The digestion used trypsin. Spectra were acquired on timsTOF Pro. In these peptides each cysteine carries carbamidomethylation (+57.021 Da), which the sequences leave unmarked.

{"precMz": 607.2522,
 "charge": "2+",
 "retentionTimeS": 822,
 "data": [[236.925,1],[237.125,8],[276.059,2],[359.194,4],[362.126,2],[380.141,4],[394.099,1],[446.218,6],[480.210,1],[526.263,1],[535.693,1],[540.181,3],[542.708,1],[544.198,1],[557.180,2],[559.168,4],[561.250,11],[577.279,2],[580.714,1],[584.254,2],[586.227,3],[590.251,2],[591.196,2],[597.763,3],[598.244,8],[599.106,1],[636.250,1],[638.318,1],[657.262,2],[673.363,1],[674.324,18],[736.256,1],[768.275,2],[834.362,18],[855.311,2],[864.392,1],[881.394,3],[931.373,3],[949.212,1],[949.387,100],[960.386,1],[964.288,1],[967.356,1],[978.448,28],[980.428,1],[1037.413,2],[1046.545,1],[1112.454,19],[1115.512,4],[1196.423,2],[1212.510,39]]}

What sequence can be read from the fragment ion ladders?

For precursor m/z 607.2522 and charge 2+: neutral mass 1212.490 Da.

y series, C-terminal end first, starting from the mass of water plus a proton (19.018):
y? 359.194: +340.176 = a gap, not read here
y? 446.218: +87.024 = S
y? 561.250: +115.032 = D
y? 674.324: +113.074 = L/I
y? 834.362: +160.038 = C(+57.02)
y? 949.387: +115.025 = D
y? 1112.454: +163.067 = Y
Last y -> MH+ (whole peptide): 101.04 = T

b ladder, read from the N-terminal end, beginning with a proton (1.007):
b? 380.141: +379.134 = a gap, not read here
b? 540.181: +160.040 = C(+57.02)
b? 768.275: +228.094 = a gap that could be D + L/I, or E + V, or M + P, or N + N
b? 855.311: +87.036 = S
How far from the last b ion to MH+ minus water? 340.18 = a gap, not read here

Sequence with mass gaps: TYDCLDS{340.176}. Leu and Ile weigh the same, so both are written L.

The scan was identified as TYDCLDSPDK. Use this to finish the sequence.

PDK accounts for the 340.176 gap (calc. 340.175).
Calculated mass 1212.497 Da; observed 1212.490 Da.

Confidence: 0.99
Identified fragments: 359.194 (y3), 446.218 (y4), 561.250 (y5), 674.324 (y6), 834.362 (y7), 949.387 (y8), 1112.454 (y9), 380.141 (b3), 540.181 (b4), 768.275 (b6), 855.311 (b7), 931.373 (y8-H2O), 362.126 (b3-H2O), 237.125 (a2), 598.244 (parent-H2O++)